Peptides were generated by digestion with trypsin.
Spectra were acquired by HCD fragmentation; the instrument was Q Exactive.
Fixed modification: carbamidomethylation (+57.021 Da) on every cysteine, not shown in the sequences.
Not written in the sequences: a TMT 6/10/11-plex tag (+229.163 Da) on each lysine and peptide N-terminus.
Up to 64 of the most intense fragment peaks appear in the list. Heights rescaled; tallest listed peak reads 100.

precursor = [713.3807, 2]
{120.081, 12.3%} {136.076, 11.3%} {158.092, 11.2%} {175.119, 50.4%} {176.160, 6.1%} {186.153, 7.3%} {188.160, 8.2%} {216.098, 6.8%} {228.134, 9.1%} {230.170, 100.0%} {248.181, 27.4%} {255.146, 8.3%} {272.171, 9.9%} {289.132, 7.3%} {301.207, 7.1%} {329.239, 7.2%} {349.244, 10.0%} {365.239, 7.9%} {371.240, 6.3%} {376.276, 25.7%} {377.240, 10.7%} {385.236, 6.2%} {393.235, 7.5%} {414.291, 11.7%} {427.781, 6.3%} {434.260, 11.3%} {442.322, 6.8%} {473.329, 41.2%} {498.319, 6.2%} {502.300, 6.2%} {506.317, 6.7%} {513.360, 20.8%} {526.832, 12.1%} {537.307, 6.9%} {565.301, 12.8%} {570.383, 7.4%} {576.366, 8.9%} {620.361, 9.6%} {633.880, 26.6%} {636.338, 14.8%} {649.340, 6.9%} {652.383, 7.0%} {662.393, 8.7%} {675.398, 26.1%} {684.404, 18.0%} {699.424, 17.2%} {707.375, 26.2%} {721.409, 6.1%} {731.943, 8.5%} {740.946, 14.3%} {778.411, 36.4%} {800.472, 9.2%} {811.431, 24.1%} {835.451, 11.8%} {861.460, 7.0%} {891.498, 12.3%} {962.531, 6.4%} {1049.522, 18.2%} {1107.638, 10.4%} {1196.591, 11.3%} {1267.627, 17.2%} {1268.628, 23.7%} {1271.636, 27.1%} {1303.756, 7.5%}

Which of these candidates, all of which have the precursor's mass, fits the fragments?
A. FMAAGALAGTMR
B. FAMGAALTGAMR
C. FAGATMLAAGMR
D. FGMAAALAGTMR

The answer is FGMAAALAGTMR, option D.

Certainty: confident
Identified fragments: whole tag at 230.170; y1 at 175.119; b6 at 778.411; b5 at 707.375; y11 at 1049.522; b4 at 636.338; b3 at 565.301; imm F at 120.081; b7 at 891.498; b2 at 434.260; y1-NH3 at 158.092; b1 at 377.240; a1 at 349.244; y2-NH3 at 289.132; y9 at 861.460; a3 at 537.307; b8 at 962.531